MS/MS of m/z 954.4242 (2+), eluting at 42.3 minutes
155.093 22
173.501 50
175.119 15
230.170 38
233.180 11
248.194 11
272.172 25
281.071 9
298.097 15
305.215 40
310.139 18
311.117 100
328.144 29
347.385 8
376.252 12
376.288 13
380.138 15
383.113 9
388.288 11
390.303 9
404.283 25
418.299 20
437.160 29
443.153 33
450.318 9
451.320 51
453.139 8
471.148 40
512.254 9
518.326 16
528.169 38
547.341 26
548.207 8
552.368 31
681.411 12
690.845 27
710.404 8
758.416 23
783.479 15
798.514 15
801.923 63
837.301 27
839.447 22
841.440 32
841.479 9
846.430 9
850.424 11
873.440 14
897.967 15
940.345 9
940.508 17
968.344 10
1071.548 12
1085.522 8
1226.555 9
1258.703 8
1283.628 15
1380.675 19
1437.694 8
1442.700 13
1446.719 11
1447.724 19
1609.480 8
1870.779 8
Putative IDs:
* [+42.0106]-MHC[+57.0215]GPPDMVC[+57.0215]ETK[+304.2071] [firm, 99%]
Mods: acetylation on the N-terminus, carbamidomethylation on C3, carbamidomethylation on C10 and a TMTpro tag on K13; Molecular formula: C72[13C]7H127N19[15N]2O25S4; Monoisotopic mass: 1906.8370 Da; Error: -1.7 ppm; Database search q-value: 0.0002; Protein: N-acetylaspartate synthetase (Nat8l, D3ZVU9); Protein positions: 1-13; Observed mass: 1906.834 Da
Peak labels:
y1 451.32
y2 552.37
y3 681.41
y4 841.44
y5 940.51
y6 1071.55
y8 1283.63
y9 1380.68
y9^2 690.85
y10 1437.69
b2 311.12
b3 471.15
b4 528.17
b7 837.30
b8 968.34
b3-18 453.14
a3 443.15
a8 940.35
int(PPD) 310.14
intact tag 305.22

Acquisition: The biological material was derived from Rattus norvegicus. Sample details: material: whole brain. Proteins were proteolysed with trypsin. These are HCD spectra acquired on Orbitrap Fusion.